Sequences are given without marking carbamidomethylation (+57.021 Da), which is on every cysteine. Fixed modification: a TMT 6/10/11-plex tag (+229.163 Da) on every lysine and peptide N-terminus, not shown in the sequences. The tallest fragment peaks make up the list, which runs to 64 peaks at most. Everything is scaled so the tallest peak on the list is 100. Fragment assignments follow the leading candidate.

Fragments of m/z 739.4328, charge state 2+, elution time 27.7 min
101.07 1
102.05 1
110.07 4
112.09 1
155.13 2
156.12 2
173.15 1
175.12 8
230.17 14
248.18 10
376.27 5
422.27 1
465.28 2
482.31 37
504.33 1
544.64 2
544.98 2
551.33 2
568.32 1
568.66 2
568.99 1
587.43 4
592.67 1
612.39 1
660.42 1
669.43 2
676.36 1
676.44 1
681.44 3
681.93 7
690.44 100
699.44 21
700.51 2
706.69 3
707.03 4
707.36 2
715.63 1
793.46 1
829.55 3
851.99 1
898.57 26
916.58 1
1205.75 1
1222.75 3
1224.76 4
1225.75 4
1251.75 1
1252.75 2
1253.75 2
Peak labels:
ion	m/z
y1 +R	175.12
y4 +PPL	482.31
b1 +K	587.43
b2 +L	700.51
b3 +E	829.55
y4-NH3	465.28
y5-H3PO4	551.33
y7-H3PO4	793.46
b4-H3PO4	898.57
b7-H3PO4	1205.75
precursor-H3PO4²⁺	690.44
immonium E	102.05
immonium R-NH3	112.09
whole tag	230.17
Peptide candidates:
1) KLES(ph)PPLR (prob. 0.99)
Molecular formula: C58[13C]8H115N14[15N]2O19P
Error: +2.7 ppm
Explained intensity: 66%
Cleavages seen: 5 of 7
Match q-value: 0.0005
Organism: Danio rerio
Measured neutral mass: 1476.851 Da
Order not shown by the fragments: P5-L7

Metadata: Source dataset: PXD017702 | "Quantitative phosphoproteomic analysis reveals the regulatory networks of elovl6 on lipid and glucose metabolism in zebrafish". The specimen is from Danio rerio. The sample: material: liver; extract: IMAC phosphopeptide enrichment; tmt mix: wild type and elovl6 knockout livers. Proteins were subjected to digestion with trypsin. The mass spectrometer used was Q Exactive Plus, with HCD as the fragmentation method.